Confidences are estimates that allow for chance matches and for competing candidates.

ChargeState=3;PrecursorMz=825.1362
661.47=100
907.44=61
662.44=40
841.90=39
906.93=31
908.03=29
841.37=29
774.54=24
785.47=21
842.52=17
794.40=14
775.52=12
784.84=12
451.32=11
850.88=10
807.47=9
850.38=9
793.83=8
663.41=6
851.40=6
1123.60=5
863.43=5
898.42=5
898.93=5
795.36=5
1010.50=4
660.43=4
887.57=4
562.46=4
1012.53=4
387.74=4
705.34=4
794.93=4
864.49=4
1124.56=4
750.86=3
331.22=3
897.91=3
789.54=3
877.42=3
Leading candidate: (tmtpro)-QEGPFFLDFNSIIPIK(tmtpro) (near certain)
PTMs: a TMTpro tag on the N-terminus and a TMTpro tag on K16 | Monoisotopic mass: 2472.3914 Da | Error: -1.9 ppm | Matched intensity: 62% | Source protein: Calpain-7 (CAPN7, Q9Y6W3) | Measured neutral mass: 2472.387 Da | Residues the ladder does not order: Q1-F5, D8-S11, P14-I15
Identified fragments: y1 451.32, y3 661.47, y3^2 331.22, y4 774.54, y4^2 387.74, y5 887.57, b5 863.43, b6 1010.50, b7 1123.60, b11^2 793.83, b12^2 850.88, b13^2 907.44, b11-H2O^2 784.84, b12-H2O^2 841.90, y3 M+1 662.44, y4 M+1 775.52, b5 M+1 864.49, b7 M+1 1124.56

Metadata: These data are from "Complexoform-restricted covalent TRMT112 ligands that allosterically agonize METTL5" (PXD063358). This sample is of Homo sapiens origin. Sample conditions: strain: Ramos; material: cells; extract: streptavidin enrichment of probe-labelled proteins (protein-directed ABPP); method: TMT multiplex, MS3, Orbitrap; multiplexed conditions: DMSO or competitors FWG-1A, FWG-1B, FWG-2A, FWG-2B (50 µM, 3 h) followed by alkyne probes FWG-3A, FWG-3B, FWG-4A, FWG-4B (10 µM, 1 h); fraction: 10. Enzyme: trypsin. MS/MS fragmentation: CID. Fragments were measured at unit resolution, so match them within 0.5 m/z.